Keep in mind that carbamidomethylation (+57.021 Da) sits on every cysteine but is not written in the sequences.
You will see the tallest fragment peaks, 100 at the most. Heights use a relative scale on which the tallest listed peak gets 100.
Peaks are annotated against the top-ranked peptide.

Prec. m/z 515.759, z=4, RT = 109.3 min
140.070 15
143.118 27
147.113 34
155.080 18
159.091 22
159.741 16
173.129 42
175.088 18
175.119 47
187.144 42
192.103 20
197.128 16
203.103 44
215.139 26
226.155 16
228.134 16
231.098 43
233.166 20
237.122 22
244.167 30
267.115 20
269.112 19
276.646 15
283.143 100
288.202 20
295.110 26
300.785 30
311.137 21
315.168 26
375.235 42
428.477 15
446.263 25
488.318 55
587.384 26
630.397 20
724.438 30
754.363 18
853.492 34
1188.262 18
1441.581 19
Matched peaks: 175.119: y1+, 288.202: y2+, 375.235: y3+, 488.318: y4+, 587.384: y5+, 724.438: y6+, 853.492: y7+, 311.137: b2+, 283.143: a2+
Proposed peptide: FYTEEFDFKEHVISIR, confident, 99%
Molecular formula: C97H138N22O28; Theoretical neutral mass: 2059.0051 Da; Bond coverage: 8 of 15

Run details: This one is from Rattus norvegicus. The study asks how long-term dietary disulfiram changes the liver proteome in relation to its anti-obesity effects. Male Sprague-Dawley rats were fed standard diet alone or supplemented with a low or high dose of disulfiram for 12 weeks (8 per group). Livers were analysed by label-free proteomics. The sample: strain: Sprague-Dawley; material: liver; treatment: none (standard diet alone); dose: 0 mg/kg body weight; medium: standard diet; time: 12 weeks. Proteolysis was carried out with trypsin. Acquired on Q Exactive with HCD.